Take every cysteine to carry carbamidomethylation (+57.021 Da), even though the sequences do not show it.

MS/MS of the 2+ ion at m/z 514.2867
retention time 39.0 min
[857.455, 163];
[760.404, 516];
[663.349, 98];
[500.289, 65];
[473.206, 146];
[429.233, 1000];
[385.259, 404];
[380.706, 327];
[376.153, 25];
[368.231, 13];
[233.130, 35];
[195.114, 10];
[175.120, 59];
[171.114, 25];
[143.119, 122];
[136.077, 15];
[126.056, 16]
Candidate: GLPPYDPIR
Probability: 99%
Could also be: -
Modifications: none
Chemical formula: C48H74N12O13
Precursor error: +8.8 ppm
Matched intensity: 98%
Backbone bonds with an ion: 6 of 8
From protein: Cilia- and flagella-associated protein 298 (CFAP298, P57076)
Order taken from the database: G1-L2, P7-I8
Annotation:
- y7^2+, 429.233
- y6, 760.404
- y3, 385.259
- y6^2+, 380.706
- y7, 857.455
- internal PPYD, 473.206
- a2, 143.119
- y5, 663.349
- y4, 500.289
- y1, 175.120
- internal PYD, 376.153
- b2, 171.114
- imm Y, 136.077
- y3-17, 368.231
- internal PP, 195.114

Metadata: Organism of origin: Homo sapiens. Ions fragmented via HCD.